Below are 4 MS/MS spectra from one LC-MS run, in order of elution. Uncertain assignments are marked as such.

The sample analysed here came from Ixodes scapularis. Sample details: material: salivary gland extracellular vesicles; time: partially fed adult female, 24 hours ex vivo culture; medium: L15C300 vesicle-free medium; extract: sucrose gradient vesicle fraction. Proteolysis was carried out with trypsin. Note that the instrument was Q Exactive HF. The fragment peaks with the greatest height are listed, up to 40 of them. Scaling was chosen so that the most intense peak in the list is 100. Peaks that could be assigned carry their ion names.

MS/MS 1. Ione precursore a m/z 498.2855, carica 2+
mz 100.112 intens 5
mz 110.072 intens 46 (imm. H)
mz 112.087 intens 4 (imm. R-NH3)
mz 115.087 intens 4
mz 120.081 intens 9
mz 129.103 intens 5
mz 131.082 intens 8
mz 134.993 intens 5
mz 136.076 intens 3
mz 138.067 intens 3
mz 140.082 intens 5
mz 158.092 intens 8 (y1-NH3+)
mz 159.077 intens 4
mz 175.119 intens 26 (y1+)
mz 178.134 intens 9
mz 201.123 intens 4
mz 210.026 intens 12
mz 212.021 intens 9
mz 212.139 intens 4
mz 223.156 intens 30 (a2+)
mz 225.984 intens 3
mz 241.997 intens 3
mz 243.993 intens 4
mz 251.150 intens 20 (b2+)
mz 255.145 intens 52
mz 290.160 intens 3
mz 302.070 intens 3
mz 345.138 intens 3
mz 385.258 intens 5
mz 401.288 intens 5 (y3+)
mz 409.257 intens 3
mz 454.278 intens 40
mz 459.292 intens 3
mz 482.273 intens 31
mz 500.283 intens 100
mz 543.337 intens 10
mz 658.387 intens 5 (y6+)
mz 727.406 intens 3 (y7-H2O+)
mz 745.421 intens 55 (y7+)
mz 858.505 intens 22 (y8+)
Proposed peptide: HLSAGELLR [0.99]
Modified residues: none
Precursor error: +0.5 ppm

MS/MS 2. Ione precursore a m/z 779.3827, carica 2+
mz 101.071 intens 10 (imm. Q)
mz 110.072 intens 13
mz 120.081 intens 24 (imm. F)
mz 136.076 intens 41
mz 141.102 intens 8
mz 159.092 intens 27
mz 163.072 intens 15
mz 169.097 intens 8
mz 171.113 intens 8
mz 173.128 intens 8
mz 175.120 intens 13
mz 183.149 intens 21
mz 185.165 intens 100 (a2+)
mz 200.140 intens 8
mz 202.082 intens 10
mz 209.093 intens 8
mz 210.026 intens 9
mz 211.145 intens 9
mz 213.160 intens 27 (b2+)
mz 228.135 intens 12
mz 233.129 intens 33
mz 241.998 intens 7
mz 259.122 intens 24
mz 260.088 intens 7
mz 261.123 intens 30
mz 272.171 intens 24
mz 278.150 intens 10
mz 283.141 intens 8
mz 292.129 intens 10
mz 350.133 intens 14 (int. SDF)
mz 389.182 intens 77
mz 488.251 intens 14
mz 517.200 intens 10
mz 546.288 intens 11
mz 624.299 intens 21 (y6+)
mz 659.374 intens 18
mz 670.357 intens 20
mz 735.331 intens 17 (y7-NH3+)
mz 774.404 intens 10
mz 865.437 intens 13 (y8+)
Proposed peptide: VISDFMIQGGDFTK [0.60]

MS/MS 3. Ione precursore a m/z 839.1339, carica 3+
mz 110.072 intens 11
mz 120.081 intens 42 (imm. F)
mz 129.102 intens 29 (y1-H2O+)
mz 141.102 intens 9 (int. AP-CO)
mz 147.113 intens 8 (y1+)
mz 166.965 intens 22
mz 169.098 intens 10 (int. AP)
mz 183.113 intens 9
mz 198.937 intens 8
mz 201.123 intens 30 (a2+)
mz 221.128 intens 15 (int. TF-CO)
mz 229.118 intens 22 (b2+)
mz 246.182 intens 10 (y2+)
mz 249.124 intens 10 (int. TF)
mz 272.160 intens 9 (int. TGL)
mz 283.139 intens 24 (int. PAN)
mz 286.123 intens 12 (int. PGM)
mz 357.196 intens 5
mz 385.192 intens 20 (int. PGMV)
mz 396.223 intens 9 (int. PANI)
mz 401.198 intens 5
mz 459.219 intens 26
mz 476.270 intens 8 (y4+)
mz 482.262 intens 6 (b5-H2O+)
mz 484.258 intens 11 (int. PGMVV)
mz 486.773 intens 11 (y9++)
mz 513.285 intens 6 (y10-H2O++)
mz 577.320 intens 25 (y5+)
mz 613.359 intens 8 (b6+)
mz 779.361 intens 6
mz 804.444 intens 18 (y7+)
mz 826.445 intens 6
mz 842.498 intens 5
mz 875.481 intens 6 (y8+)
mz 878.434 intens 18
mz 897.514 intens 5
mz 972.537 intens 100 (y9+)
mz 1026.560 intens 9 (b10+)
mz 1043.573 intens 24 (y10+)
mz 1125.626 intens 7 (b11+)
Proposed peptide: VETGLLKPGMVVTFAPANITTEVK [0.99]
Modified residues: none
Precursor error: +1.2 ppm

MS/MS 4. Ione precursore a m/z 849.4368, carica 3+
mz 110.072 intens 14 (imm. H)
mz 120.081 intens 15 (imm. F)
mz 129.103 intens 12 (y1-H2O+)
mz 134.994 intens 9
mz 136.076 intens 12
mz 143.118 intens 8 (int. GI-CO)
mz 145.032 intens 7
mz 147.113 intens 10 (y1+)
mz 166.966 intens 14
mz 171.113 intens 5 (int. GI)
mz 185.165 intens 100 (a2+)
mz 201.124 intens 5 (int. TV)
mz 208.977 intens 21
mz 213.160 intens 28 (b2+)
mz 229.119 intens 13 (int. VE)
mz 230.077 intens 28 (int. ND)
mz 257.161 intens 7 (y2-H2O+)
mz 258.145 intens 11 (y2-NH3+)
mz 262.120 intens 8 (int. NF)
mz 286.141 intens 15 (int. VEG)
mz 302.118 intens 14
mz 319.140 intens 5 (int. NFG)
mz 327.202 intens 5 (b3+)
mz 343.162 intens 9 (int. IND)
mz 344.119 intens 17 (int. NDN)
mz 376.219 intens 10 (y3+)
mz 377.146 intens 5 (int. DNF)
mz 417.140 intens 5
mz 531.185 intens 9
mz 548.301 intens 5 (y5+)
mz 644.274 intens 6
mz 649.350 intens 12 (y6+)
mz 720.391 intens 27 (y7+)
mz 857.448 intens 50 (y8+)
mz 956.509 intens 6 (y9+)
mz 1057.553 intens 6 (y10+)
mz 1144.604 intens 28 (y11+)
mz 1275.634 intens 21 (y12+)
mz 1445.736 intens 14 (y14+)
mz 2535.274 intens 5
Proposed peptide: VINDNFGIVEGLMSTVHATTATQK [0.99]
Modified residues: none
Precursor error: +1.5 ppm